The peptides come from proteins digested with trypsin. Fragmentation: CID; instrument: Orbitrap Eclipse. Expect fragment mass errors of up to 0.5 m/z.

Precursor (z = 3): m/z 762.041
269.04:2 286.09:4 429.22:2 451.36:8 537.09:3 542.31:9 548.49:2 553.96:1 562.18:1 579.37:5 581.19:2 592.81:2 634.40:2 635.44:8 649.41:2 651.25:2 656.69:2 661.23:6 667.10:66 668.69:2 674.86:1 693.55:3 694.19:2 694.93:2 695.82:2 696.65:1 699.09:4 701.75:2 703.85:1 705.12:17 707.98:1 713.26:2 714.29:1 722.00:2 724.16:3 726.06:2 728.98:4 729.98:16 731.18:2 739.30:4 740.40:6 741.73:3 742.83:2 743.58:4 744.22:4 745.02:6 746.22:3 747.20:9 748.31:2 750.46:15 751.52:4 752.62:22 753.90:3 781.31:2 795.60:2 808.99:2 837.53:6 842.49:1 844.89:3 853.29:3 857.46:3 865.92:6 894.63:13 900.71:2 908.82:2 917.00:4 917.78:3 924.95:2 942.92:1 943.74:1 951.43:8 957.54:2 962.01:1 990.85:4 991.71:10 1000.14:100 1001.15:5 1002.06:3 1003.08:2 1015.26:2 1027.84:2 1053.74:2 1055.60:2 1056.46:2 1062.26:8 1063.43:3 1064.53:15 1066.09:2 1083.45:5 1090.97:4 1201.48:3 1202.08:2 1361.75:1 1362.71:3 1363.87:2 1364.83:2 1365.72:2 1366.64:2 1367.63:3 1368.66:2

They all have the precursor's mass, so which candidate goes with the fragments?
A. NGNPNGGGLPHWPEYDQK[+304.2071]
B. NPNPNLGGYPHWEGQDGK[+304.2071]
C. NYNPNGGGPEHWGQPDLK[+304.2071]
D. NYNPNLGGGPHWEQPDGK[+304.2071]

NGNPNGGGLPHWPEYDQK[+304.2071], option A. Totals of matched b and y ions: 27 for A, 7 for B, 4 for C and 4 for D.

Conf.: 0.99
Peak identities: 451.36 is y1; 579.37 is y2; 857.46 is y4; 1083.45 is y6; 542.31 is y6++; 752.62 is y9++; 808.99 is y10++; 837.53 is y11++; 865.92 is y12++; 894.63 is y13++; 951.43 is y14++; 1000.14 is y15++; 667.10 is y15+++; 286.09 is b3; 781.31 is b9; 1201.48 is b12; 651.25 is b8-NH3; 705.12 is y16+++ or b14-H2O++